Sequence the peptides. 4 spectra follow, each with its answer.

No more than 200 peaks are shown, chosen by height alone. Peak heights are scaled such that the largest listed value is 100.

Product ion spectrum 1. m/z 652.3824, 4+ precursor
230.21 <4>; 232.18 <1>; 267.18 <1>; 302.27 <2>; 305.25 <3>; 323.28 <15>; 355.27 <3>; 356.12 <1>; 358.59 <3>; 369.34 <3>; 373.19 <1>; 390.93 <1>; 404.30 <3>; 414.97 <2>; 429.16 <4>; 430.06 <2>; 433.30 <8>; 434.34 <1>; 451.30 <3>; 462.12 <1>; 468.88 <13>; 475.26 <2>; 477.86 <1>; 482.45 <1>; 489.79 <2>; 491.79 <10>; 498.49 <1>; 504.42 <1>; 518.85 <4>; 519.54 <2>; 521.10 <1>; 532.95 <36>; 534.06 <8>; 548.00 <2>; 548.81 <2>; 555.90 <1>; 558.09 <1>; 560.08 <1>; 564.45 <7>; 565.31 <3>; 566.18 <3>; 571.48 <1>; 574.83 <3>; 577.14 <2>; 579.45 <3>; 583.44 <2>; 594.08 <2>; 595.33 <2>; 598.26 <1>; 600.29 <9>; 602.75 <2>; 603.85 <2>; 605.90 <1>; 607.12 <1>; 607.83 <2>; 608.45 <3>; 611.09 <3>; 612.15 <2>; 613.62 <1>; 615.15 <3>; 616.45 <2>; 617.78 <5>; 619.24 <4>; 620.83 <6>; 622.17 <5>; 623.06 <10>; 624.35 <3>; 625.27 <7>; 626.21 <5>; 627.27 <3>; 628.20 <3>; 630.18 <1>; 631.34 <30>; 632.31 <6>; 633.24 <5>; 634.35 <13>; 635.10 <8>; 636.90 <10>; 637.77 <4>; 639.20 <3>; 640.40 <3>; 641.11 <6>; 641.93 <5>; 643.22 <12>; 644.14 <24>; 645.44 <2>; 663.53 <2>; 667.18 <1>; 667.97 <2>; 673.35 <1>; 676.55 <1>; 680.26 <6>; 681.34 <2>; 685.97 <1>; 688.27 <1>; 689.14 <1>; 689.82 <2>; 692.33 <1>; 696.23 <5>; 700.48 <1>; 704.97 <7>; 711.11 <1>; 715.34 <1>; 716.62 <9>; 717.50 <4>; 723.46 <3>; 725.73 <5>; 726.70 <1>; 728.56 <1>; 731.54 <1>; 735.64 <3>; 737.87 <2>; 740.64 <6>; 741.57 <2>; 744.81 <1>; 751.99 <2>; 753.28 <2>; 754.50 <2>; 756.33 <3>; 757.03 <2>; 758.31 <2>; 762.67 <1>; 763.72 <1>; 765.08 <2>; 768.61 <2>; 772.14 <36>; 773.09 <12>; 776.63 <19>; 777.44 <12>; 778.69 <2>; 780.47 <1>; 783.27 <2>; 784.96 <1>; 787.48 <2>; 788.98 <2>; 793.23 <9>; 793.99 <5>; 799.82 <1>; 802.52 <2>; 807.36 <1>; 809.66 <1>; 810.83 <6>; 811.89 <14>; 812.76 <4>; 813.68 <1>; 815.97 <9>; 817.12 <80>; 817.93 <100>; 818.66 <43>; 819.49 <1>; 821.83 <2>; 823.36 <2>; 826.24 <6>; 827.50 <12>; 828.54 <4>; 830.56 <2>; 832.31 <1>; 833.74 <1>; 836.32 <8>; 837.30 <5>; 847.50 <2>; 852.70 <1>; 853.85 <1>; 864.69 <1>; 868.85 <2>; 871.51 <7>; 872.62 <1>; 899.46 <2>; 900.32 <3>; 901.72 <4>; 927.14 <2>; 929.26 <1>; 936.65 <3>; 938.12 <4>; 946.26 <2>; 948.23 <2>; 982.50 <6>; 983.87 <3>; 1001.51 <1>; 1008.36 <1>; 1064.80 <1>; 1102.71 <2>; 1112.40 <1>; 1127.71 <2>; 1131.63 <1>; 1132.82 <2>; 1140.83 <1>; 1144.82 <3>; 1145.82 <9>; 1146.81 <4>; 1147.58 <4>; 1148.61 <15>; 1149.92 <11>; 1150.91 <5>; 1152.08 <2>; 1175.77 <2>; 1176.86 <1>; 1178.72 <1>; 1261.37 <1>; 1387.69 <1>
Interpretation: (tmtpro)-K(tmtpro)QAQPSC(cam)APASRPPAK(tmtpro)
Reliability: very high
From protein: BCL-6 corepressor (BCOR, Q6W2J9)
Residues: 1305-1320
Identified fragments:
451.30,y(1)
468.88,b(3)(2+)
532.95,b(4)(2+)
564.45,y(8)(2+)
600.29,y(9)(2+)
631.34,b(12)(3+)
716.62,y(4)
717.50,y(4) isotope
723.46,y(11)(2+)
772.14,y(12)(2+)
836.32,y(13)(2+)
871.51,y(14)(2+)
936.65,b(3)
1127.71,y(8)

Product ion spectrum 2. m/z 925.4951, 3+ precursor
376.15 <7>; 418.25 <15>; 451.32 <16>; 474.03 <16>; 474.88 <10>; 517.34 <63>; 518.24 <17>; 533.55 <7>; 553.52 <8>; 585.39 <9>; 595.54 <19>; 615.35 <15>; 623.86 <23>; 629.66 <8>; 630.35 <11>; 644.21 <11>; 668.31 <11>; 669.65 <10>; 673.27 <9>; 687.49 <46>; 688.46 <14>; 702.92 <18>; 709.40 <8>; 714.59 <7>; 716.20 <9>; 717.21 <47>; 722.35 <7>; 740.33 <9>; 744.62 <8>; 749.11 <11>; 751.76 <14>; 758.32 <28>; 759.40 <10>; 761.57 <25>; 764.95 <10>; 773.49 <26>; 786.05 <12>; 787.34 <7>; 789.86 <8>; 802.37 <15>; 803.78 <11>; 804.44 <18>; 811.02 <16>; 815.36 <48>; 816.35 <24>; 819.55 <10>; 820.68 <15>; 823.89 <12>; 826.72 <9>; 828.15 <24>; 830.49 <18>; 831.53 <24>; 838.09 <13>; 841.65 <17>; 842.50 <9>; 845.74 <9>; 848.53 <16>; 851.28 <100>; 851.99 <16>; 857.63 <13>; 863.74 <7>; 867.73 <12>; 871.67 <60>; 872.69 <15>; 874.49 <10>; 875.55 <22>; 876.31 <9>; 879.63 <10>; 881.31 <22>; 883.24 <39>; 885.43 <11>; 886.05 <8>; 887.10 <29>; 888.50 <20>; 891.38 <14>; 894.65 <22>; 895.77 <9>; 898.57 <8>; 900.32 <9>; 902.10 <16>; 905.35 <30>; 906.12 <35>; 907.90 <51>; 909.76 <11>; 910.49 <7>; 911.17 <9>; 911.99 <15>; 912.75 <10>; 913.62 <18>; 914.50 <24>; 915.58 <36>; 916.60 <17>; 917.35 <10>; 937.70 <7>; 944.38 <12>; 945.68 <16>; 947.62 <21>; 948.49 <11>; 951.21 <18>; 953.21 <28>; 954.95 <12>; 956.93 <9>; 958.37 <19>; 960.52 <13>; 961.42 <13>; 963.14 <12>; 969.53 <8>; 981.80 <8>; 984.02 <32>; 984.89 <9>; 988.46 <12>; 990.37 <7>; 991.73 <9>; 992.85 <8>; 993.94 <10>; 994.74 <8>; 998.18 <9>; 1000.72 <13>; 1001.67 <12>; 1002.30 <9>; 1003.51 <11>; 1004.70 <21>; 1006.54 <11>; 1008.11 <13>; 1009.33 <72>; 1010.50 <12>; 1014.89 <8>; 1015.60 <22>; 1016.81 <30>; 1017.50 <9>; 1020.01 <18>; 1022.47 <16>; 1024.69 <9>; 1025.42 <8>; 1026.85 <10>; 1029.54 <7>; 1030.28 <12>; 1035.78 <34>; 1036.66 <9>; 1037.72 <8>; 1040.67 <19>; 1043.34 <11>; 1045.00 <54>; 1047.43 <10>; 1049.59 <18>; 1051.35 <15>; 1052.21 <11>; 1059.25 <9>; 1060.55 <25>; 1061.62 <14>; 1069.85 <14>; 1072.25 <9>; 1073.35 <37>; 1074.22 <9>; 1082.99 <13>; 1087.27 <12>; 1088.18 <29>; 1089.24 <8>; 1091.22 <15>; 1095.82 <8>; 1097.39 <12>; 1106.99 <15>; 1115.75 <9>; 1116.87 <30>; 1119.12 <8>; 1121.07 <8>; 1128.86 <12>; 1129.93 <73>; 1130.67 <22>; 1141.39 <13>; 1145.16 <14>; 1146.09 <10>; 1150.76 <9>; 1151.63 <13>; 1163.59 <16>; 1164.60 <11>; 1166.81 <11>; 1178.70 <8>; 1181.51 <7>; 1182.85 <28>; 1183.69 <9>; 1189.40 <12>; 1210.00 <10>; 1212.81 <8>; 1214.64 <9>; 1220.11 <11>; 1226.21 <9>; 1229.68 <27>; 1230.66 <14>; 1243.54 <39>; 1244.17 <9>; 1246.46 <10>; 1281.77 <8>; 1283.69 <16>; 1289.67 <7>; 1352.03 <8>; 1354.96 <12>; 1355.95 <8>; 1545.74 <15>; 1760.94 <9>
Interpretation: (tmtpro)-VEESVVNQGWITLQEAGINLDR
Reliability: high
From protein: Bifunctional ligase/repressor BirA (birA, P06709)
Residues: 214-235
Identified fragments:
376.15,a(1)
517.34,y(4)
518.24,y(4) isotope
533.55,b(2)
615.35,y(11)(2+)
630.35,y(5)
687.49,y(6)
688.46,y(6) isotope
758.32,y(7)
759.40,y(7) isotope
773.49,b(11)(2+)
823.89,b(12)(2+)
848.53,b(5)
857.63,y(15)(2+)
871.67,b(13)-H2O(2+)
914.50,y(16)(2+)
947.62,b(6)
948.49,b(6) isotope
1009.33,b(15)(2+)
1015.60,y(9)
1035.78,b(16)-H2O(2+)
1045.00,b(16)(2+)
1073.35,b(17)(2+)
1129.93,b(18)(2+)
1229.68,y(11)
1230.66,y(11) isotope
1243.54,b(20)(2+)
1545.74,b(11)

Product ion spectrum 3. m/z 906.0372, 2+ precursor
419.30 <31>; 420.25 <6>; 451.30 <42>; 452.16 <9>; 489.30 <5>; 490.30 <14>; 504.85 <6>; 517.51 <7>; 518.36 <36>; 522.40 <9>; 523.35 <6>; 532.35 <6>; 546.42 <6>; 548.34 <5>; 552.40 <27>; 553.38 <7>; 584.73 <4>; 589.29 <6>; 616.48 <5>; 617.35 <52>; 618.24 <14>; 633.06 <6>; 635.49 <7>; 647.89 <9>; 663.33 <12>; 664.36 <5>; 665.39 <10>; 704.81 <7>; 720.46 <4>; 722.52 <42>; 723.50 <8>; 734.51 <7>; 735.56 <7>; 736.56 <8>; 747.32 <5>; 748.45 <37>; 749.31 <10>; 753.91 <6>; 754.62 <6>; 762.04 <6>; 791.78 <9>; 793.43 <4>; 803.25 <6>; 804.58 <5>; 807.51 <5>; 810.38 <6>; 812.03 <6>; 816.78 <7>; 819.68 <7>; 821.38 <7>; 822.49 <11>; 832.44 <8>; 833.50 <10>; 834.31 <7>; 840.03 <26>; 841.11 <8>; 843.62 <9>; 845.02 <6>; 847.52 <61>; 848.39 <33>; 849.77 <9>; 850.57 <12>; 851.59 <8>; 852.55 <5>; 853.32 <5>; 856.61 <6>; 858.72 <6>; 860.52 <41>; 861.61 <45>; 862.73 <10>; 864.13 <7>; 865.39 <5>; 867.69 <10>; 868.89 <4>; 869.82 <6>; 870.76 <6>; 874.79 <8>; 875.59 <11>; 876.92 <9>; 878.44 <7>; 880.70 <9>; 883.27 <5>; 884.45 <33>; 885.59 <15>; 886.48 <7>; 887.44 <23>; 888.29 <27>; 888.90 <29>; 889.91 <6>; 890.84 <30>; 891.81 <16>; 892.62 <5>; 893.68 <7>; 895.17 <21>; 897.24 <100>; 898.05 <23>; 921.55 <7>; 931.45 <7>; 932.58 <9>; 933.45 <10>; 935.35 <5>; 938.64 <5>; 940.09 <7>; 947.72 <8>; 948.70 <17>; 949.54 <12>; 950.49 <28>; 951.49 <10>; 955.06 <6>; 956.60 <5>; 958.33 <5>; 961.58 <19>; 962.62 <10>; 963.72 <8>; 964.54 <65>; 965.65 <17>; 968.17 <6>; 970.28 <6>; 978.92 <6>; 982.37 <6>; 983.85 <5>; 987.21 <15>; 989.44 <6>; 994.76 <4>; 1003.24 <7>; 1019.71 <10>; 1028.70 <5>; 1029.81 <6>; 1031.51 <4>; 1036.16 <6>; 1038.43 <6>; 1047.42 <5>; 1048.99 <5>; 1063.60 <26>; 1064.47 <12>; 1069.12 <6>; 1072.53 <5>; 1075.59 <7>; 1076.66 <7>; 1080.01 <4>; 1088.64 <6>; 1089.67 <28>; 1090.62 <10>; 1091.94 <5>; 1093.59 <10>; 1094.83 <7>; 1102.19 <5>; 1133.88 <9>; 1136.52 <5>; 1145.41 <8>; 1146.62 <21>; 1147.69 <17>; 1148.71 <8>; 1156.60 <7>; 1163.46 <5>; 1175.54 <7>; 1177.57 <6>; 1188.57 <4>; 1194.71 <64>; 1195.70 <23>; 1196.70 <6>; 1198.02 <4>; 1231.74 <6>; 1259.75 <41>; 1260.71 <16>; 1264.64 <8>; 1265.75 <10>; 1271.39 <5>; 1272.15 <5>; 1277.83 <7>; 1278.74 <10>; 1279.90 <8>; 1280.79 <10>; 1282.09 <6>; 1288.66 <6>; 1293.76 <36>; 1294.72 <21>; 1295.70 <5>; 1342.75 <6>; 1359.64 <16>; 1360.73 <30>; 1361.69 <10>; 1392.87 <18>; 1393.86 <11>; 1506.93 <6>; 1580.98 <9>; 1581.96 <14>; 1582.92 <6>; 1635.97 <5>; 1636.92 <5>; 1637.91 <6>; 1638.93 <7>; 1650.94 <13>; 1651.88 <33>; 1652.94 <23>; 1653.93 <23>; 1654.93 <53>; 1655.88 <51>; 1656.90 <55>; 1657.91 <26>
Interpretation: (tmtpro)-NVVMVNQGLTK(tmtpro)
Reliability: very high
From protein: G2/mitotic-specific cyclin-B1 (CCNB1, P14635)
Residues: 386-396
Identified fragments:
419.30,b(1)
420.25,b(1) isotope
451.30,y(1)
452.16,y(1) isotope
490.30,a(2)
518.36,b(2)
552.40,y(2)
553.38,y(2) isotope
617.35,b(3)
618.24,b(3) isotope
665.39,y(3)
720.46,a(4)
722.52,y(4)
723.50,y(4) isotope
748.45,b(4)
749.31,b(4) isotope
833.50,y(5)-NH3
847.52,b(5)
848.39,b(5) isotope
850.57,y(5)
851.59,y(5) isotope
897.24,p-H2O(2+)
961.58,b(6)
962.62,b(6) isotope
964.54,y(6)
965.65,y(6) isotope
1063.60,y(7)
1064.47,y(7) isotope
1089.67,b(7)
1090.62,b(7) isotope
1146.62,b(8)
1147.69,b(8) isotope
1194.71,y(8)
1195.70,y(8) isotope
1259.75,b(9)
1260.71,b(9) isotope
1293.76,y(9)
1294.72,y(9) isotope
1342.75,b(10)-H2O
1360.73,b(10)
1361.69,b(10) isotope
1392.87,y(10)
1393.86,y(10) isotope

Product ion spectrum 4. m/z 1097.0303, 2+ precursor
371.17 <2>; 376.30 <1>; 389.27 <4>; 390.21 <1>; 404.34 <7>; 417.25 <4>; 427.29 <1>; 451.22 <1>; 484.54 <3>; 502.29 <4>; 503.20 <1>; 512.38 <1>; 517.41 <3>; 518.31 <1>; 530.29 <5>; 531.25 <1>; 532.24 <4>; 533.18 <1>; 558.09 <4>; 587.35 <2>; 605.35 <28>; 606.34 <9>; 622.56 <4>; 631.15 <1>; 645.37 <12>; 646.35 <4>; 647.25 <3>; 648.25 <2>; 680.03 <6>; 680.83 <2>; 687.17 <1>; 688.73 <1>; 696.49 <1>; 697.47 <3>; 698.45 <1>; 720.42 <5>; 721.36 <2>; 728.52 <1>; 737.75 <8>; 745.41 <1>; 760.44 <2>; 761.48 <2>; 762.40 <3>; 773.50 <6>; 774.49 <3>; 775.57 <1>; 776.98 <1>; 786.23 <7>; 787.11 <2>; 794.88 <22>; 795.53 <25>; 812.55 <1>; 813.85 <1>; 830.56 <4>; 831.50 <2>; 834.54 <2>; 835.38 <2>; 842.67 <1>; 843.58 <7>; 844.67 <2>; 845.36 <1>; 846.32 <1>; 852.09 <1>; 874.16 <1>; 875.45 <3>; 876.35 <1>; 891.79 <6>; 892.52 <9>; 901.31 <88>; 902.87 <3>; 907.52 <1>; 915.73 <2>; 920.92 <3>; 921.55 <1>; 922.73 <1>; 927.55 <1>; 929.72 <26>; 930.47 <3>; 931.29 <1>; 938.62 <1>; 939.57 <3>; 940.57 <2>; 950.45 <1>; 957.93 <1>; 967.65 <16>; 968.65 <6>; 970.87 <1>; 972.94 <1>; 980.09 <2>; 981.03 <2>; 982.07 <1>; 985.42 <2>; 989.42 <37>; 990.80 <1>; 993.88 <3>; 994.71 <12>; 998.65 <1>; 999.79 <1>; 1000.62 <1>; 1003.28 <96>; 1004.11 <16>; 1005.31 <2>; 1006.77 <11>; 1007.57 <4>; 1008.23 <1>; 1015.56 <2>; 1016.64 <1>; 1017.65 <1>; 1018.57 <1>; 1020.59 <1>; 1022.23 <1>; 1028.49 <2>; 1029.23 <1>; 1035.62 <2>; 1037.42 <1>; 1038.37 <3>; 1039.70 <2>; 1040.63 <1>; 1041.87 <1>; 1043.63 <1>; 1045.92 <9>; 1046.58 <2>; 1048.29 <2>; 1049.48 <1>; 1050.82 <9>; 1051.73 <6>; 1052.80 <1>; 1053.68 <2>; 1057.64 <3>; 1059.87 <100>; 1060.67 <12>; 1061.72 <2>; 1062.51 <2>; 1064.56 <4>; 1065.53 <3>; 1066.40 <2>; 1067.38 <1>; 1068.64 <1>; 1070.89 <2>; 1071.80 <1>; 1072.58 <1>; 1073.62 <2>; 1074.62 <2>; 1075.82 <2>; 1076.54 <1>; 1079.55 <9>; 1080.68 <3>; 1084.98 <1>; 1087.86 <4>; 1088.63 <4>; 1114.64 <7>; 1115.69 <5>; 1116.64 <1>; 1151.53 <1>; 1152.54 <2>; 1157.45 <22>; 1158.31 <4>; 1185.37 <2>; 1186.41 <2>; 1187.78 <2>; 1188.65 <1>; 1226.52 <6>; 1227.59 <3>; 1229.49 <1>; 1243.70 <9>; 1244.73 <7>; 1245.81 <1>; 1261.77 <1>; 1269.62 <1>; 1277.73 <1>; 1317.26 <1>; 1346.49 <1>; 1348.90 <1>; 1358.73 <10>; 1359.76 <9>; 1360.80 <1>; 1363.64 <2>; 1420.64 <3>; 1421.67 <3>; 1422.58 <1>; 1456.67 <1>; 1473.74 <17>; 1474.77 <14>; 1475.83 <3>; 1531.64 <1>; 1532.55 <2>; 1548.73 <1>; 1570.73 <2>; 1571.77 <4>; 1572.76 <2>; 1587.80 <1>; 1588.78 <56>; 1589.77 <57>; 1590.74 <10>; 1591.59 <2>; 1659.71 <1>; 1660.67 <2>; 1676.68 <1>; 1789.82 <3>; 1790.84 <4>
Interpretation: (tmtpro)-VLQQGHFEDDDPDGFLG
Reliability: very high
From protein: Sterile alpha motif domain-containing protein 1 (SAMD1, Q6SPF0)
Residues: 522-538
Identified fragments:
404.34,b(1)
517.41,b(2)
518.31,b(2) isotope
587.35,y(6)-H2O
605.35,y(6)
606.34,y(6) isotope
645.37,b(3)
646.35,b(3) isotope
720.42,y(7)
721.36,y(7) isotope
773.50,b(4)
774.49,b(4) isotope
794.88,b(11)(2+)
830.56,b(5)
831.50,b(5) isotope
901.31,b(13)(2+)
929.72,b(14)(2+)
939.57,a(6)
967.65,b(6)
968.65,b(6) isotope
1003.28,b(15)(2+)
1059.87,b(16)(2+)
1079.55,y(10)
1080.68,y(10) isotope
1114.64,b(7)
1115.69,b(7) isotope
1226.52,y(11)
1227.59,y(11) isotope
1243.70,b(8)
1244.73,b(8) isotope
1358.73,b(9)
1359.76,b(9) isotope
1420.64,y(13)
1473.74,b(10)
1474.77,b(10) isotope
1570.73,b(11)-H2O
1571.77,b(11)-NH3
1572.76,b(11)-NH3 isotope
1588.78,b(11)
1589.77,b(11) isotope
1789.82,y(16)

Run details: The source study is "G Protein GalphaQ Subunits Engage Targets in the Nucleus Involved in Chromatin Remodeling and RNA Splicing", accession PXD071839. The biological material was derived from Homo sapiens. Protease: trypsin. Spectra from Orbitrap Fusion, fragmentation method CID. MS2 resolution: low (0.5 m/z tolerance).